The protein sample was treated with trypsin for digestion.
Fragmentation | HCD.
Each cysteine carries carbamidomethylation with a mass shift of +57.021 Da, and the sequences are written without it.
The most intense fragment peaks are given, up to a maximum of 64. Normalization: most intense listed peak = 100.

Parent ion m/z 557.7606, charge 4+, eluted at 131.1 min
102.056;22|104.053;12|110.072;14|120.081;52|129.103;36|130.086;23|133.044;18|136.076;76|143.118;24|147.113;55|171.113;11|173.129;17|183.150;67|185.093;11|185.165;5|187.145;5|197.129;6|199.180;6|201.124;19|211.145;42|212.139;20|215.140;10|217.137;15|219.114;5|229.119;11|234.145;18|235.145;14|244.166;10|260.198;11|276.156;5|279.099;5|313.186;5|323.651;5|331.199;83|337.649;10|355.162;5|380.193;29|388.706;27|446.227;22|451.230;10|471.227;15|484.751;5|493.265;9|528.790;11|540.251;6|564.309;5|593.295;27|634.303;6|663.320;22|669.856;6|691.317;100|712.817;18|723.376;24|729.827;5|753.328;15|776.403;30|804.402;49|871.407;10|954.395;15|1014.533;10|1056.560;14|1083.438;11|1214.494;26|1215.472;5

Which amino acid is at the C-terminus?
The residue is lysine (K).

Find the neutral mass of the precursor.
A neutral mass of 2227.013 Da follows from (m/z − 1.00728) × 4.

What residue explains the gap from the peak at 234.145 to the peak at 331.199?
The match is proline (P): gap 97.054, residue mass 97.053.

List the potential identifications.
YREANGLPIMESNCFDPSK 0.99

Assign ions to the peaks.
102.056 (immonium E) | 104.053 (immonium M) | 120.081 (immonium F) | 129.103 (y_1-H2O) | 130.086 (y_1-NH3) | 133.044 (immonium C(cam)) | 136.076 (immonium Y) | 143.118 (internal GL-CO) | 147.113 (y_1) | 171.113 (internal GL) | 183.150 (internal LP-CO) | 185.093 (internal PS) | 211.145 (internal LP) | 234.145 (y_2) | 313.186 (y_3-H2O) | 331.199 (y_3) | 337.649 (b_6-NH3²⁺) | 446.227 (y_4) | 451.230 (b_8²⁺) | 471.227 (internal PIME) | 593.295 (y_5) | 634.303 (b_5) | 663.320 (a_6) | 691.317 (b_6) | 712.817 (y_12²⁺) | 729.827 (b_13-NH3²⁺) | 753.328 (y_6) | 776.403 (a_7) | 804.402 (b_7) | 954.395 (y_8) | 1014.533 (b_9) | 1083.438 (y_9) | 1214.494 (y_10)

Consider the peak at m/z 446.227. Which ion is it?
m/z 446.227, ion y_4, the last 4 residues (DPSK), charge 1+.

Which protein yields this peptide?
NADH dehydrogenase [ubiquinone] 1 beta subcomplex subunit 11, mitochondrial (NDUFB11, Q9NX14), residues 128 to 146.

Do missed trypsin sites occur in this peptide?
The peptide has 1, after R2.